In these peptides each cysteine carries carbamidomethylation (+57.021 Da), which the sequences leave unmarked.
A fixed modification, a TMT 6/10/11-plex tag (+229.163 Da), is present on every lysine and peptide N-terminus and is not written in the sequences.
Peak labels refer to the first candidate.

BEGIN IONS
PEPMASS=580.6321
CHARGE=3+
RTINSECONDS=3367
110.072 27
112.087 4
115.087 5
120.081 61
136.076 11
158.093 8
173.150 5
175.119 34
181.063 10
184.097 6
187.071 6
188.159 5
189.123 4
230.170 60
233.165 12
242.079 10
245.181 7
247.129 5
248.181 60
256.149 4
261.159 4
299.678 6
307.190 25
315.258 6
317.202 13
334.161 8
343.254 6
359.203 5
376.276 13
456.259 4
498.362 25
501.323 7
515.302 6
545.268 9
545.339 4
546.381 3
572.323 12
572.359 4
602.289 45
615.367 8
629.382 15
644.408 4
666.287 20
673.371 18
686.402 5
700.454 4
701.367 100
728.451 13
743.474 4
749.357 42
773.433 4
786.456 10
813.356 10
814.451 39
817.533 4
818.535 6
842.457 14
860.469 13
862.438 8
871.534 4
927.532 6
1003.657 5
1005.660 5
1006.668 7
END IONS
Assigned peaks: y(1) +R (175.119), y(6) (666.287), y(7) +F (813.356), b(1) +S (317.202), b(3) +PT (515.302), b(4) +G (572.323), b(5) +E (701.367), b(6) +I (814.451), b(7) +I (927.532), y(1)-NH3 (158.093), y(3)-CH4SO (359.203), y(5)-CH4SO (545.268), y(6)-CH4SO (602.289), y(7)-CH4SO (749.357), y(8)-CH4SO (862.438), a(5) (673.371), a(6) (786.456), imm. R-NH3 (112.087), imm. F (120.081), whole tag (230.170)
Best match: SPTGEIIFGGETM(+15.99)R 99%
Chemical formula: C72[13C]4H123N18[15N]O25S | Precursor error: -1.0 ppm | Neutral mass: 1738.874 Da

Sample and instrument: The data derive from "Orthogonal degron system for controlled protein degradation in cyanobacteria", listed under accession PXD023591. Organism: Synechococcus elongatus PCC 7942 = FACHB-805. Experimental condition: strain: PCC 7942; method: TMT labelling, nanoLC-MS/MS Q Exactive HF-X, HCD DDA; mixed conditions: uninduced, 2 h induced, 4 h induced degron system (3 replicates each). Digestion: trypsin.